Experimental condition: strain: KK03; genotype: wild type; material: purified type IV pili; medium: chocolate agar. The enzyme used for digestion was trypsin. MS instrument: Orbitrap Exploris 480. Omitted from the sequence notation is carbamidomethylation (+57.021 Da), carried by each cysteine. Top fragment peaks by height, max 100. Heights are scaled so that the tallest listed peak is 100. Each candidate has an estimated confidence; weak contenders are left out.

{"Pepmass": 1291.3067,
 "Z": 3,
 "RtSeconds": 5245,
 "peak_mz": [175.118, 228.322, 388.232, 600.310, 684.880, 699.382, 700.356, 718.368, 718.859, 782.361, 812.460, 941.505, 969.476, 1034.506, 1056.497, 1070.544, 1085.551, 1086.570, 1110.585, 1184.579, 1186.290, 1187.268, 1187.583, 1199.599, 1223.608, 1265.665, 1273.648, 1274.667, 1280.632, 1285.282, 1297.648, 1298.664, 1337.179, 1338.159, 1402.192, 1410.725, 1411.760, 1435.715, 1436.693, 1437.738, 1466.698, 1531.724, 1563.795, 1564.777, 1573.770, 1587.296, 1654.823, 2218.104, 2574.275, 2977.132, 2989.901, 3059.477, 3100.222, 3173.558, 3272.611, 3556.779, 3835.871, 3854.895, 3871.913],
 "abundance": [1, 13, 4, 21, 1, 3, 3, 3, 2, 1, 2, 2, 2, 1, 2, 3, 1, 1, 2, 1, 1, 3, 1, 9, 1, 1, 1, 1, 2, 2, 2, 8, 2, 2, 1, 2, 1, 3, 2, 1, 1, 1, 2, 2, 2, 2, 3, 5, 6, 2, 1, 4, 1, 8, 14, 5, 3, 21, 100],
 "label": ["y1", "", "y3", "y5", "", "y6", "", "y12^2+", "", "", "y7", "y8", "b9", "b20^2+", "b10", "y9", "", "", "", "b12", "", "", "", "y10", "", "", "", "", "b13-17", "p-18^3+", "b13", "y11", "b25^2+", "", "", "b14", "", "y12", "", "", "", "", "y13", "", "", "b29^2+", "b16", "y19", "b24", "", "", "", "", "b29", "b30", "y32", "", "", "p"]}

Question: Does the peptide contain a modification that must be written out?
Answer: None to report.

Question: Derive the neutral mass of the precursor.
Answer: 3870.898 Da. Working: subtract the proton mass 1.00728 from the m/z, then multiply by 3.

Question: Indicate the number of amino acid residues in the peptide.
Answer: Peptide length = 35 residues.

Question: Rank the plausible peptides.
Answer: ISDNRNPTASGALIEDGENLLQQHVEEEIVPDNVR (0.99)

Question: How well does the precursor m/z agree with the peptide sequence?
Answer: The error is 0.0 ppm, given a calculated m/z of 1291.3067.

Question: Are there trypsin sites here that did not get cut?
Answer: Count: 1. Location: after R5.